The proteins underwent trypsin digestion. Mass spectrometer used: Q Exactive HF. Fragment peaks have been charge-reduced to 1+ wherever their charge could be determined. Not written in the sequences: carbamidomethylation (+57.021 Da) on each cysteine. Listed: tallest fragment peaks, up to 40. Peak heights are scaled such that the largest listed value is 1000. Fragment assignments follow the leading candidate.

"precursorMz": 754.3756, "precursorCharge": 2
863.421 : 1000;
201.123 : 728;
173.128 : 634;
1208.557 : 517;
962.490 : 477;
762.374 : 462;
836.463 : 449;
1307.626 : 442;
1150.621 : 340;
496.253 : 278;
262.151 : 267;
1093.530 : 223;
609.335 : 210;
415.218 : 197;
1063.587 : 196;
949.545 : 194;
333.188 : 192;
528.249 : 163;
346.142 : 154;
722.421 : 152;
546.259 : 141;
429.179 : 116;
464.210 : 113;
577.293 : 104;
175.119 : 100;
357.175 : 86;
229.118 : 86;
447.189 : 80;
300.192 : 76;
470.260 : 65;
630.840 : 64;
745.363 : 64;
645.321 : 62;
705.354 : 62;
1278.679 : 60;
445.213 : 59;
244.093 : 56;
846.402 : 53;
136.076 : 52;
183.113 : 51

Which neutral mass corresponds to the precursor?
With 1.00728 as the proton mass, (m/z − 1.00728) × 2 = 1506.737 Da.

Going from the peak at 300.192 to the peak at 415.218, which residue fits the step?
The separation is 115.026, consistent with aspartate (D) at residue mass 115.027.

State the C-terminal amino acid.
Arginine, i.e. R.

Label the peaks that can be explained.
[(175.119, "y1"), (262.151, "y2"), (464.210, "y4"), (577.293, "y5"), (705.354, "y6"), (762.374, "y7"), (863.421, "y8"), (962.490, "y9"), (1093.530, "y10"), (1208.557, "y11"), (1307.626, "y12"), (201.123, "b2"), (300.192, "b3"), (415.218, "b4"), (546.259, "b5"), (645.321, "b6"), (846.402, "y8-NH3"), (183.113, "b2-H2O"), (528.249, "b5-H2O"), (173.128, "a2"), (745.363, "prec-H2O(2+)"), (346.142, "internal VDM"), (445.213, "internal VVDM"), (447.189, "internal DMVT")]

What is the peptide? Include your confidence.
TVVDMVTGQLSDSR 0.99

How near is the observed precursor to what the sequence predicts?
Theoretical m/z 754.3747; mass error +1.2 ppm.

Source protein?
Spliceosome-associated protein 130 A (SAP130A, P0DKL4), residues 672 to 685; it is shared, with other genes numbering 2.

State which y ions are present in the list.
y1, y2, y4, y5, y6, y7, y8, y9, y10, y11 and y12.